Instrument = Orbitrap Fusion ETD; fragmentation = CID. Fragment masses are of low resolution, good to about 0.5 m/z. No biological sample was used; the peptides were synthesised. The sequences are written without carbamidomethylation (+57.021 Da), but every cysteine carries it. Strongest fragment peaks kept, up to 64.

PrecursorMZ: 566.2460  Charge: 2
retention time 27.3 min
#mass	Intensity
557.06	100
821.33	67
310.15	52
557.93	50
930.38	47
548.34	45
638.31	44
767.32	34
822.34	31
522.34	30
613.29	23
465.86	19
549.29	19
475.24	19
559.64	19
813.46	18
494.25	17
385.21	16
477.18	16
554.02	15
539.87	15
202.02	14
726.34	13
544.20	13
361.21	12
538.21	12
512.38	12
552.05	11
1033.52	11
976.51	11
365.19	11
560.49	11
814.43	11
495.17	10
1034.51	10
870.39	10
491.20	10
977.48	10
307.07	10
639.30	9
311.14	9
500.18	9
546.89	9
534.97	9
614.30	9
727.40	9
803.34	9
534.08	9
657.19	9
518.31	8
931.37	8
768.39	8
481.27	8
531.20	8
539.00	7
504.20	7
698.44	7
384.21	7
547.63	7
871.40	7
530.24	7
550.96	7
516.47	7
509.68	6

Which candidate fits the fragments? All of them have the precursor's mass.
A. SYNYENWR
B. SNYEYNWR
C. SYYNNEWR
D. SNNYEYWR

Choice B, SNYEYNWR. Count the b and y ions that match: 7 for A, 12 for B, 2 for C and 5 for D.

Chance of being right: 0.99
Interpreted peaks:
m/z 361.21: y2+
m/z 475.24: y3+
m/z 638.31: y4+
m/z 767.32: y5+
m/z 384.21: y5++
m/z 930.38: y6+
m/z 465.86: y6++
m/z 202.02: b2+
m/z 365.19: b3+
m/z 494.25: b4+
m/z 657.19: b5+
m/z 477.18: b4-NH3+
m/z 557.06: precursor-H2O++
m/z 639.30: y4+ iso1
m/z 768.39: y5+ iso1
m/z 931.37: y6+ iso1